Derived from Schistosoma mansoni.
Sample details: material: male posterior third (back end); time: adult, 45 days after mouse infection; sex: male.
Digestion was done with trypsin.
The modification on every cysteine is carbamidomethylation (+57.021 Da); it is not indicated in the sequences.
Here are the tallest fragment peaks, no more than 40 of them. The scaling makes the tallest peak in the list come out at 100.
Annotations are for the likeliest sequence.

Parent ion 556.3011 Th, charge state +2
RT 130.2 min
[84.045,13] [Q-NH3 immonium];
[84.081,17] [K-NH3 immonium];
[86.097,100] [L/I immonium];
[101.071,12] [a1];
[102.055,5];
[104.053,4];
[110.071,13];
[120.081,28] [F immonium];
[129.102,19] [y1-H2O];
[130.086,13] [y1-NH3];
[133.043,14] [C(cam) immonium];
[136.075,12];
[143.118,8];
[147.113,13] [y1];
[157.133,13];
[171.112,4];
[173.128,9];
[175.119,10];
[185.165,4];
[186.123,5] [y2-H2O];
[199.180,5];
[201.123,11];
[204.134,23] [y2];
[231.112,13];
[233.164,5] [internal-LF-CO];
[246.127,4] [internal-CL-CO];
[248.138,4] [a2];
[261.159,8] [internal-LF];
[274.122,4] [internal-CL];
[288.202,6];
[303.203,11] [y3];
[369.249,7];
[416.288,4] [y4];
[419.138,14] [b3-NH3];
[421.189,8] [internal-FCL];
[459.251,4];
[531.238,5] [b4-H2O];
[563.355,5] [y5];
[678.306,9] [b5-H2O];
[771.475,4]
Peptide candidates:
1. QFCLFLVGK: almost certain
PTMs: only the fixed ones
Chemical formula: C53H82N12O12S
Precursor error: -1.7 ppm
Cleavages seen: 5 of 8
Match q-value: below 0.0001
Species: Schistosoma mansoni
Neutral mass: 1110.588 Da
Order not shown by the fragments: Q1-L4